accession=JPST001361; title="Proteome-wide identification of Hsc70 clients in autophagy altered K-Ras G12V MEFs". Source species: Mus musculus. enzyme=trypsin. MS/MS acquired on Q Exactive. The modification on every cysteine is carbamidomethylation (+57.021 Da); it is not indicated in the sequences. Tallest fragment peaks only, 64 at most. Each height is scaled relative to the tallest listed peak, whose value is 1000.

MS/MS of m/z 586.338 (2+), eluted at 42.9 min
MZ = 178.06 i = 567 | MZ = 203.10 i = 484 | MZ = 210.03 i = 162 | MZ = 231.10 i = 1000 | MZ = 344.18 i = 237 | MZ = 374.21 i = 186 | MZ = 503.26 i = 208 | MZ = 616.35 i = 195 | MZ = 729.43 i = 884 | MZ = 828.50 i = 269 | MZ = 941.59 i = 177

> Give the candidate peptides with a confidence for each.
TELVLLEQAR
Conf.: almost certain

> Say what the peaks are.
mz,ion
231.10,b2+
729.43,y6+
203.10,a2+
828.50,y7+
344.18,b3+
503.26,y4+
616.35,y5+
374.21,y3+
941.59,y8+

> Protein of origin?
AHNAK nucleoprotein 2 (Ahnak2, A0A7N9VR94), residues 3479 to 3488.

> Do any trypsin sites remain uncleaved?
None present.